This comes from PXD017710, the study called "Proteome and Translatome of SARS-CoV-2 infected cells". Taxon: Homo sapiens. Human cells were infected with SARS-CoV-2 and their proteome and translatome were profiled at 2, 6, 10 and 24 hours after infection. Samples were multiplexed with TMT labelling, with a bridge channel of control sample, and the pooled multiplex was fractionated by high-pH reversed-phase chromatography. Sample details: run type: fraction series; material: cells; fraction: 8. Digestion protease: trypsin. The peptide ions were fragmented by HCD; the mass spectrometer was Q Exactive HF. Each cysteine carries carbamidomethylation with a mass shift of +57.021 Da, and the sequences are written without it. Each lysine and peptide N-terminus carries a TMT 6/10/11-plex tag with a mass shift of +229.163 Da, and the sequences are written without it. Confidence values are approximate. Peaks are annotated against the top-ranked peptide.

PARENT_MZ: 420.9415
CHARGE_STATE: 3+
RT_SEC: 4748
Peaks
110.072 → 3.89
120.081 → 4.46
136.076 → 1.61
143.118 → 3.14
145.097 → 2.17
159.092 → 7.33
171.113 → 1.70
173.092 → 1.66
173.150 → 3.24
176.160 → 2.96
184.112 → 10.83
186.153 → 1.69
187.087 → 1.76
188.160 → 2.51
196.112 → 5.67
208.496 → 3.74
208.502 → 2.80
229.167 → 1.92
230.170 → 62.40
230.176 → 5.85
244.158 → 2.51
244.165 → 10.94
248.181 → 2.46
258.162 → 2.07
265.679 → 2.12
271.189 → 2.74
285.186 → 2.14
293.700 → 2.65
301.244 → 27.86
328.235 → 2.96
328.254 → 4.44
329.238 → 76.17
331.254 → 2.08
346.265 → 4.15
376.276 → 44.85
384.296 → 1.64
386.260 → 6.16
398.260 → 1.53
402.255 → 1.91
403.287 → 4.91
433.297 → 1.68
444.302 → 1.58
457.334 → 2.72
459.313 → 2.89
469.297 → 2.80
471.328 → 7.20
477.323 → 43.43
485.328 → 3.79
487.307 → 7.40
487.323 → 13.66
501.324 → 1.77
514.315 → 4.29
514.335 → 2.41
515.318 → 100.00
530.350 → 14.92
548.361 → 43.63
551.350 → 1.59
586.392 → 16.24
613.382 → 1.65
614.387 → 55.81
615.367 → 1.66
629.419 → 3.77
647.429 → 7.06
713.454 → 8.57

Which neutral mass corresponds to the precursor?
Evaluating 3 × (m/z − 1.00728) gives 1259.803 Da.

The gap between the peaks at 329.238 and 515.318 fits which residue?
That is a gap of 186.080, so it matches tryptophan (W) (residue mass 186.079).

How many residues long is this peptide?
A total of 7 residues.

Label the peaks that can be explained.
y1 +K	376.276
y2 +T	477.323
y3 +A	548.361
y4 +V	647.429
b1 +V	329.238
b2 +W	515.318
b3 +V	614.387
b4 +V	713.454
y2-H2O	459.313
y3-H2O	530.350
y3-H2O++	265.679
y4-H2O	629.419
a1	301.244
a2	487.323
a3	586.392
internal VA-CO	143.118
internal AT-CO	145.097
internal VA	171.113
internal AT	173.092
imm W	159.092
whole tag	230.170

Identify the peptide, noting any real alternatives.
* VWVVATK	99%

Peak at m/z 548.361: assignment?
It is y3 at m/z 548.361: the last 3 residues (ATK), charge 1+.

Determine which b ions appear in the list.
b1, b2, b3 and b4.

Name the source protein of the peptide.
Platelet-activating factor acetylhydrolase IB subunit beta (PAFAH1B1, P43034), residues 260 to 266.